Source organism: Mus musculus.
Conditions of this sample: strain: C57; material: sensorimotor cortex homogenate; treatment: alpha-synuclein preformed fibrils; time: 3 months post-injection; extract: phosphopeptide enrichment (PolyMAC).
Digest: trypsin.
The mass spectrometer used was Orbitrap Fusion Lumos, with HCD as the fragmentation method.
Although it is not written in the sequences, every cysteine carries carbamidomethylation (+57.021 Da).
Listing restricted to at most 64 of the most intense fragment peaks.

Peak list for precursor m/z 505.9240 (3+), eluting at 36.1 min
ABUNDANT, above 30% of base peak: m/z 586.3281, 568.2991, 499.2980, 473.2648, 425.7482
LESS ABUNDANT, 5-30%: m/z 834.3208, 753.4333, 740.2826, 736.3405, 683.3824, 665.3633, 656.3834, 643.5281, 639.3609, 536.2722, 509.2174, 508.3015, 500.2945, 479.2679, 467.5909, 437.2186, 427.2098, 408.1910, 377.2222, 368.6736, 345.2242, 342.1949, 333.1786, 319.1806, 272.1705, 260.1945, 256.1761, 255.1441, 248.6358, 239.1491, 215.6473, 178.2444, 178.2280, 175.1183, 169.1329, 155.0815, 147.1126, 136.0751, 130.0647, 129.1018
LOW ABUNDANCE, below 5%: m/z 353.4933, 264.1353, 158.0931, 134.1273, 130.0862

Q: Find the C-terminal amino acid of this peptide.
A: R, that is, arginine.

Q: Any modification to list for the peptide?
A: Yes, the peptide is modified: phosphorylation on S5.

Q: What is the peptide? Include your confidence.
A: VRGWS[Phospho]PPPEVRR
Reliability: firm, 99%

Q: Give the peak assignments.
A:
| m/z | ion |
|---|---|
| 175.1183 | y1 +R |
| 215.6473 | y3++ +VR |
| 656.3834 | y5 +PE |
| 753.4333 | y6 +P |
| 377.2222 | y6++ |
| 425.7482 | y7++ +P |
| 256.1761 | b2 +VR |
| 158.0931 | y1-NH3 |
| 639.3609 | y5-NH3 |
| 239.1491 | b2-NH3 |
| 568.2991 | b5-H3PO4 |
| 333.1786 | b6-H3PO4++ |
| 473.2648 | prec-H3PO4+++ |

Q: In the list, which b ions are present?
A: b2.

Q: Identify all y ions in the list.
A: y1, y3, y5, y6 and y7.

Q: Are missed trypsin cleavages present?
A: After R2 and R11; 2 in total.

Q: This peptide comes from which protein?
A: Acetyl-coenzyme A synthetase, cytoplasmic (Acss2, Q9QXG4), residues 26 to 37 (other genes whose proteins hold it: 2).